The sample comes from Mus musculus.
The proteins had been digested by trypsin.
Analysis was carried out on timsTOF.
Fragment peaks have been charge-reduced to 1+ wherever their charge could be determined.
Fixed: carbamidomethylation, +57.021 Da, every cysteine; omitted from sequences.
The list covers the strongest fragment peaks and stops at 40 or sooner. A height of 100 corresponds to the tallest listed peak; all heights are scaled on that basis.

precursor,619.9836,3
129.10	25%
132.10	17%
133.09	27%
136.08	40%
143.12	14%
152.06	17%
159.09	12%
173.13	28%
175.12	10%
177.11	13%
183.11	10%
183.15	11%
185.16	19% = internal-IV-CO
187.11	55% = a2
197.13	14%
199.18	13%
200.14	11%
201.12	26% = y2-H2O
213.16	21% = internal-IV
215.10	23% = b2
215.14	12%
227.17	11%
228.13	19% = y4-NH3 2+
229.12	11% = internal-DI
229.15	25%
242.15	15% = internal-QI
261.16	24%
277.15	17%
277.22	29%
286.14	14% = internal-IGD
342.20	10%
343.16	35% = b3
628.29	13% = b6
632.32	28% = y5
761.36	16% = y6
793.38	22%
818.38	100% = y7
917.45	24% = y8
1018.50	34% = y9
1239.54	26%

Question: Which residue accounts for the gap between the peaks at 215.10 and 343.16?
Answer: The spacing comes out at 128.06. That corresponds to glutamine (Q), residue mass 128.06.

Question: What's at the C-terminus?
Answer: Serine, written S.

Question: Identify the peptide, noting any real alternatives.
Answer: DVQIGDIVTVGECRPLS (confidence 0.99)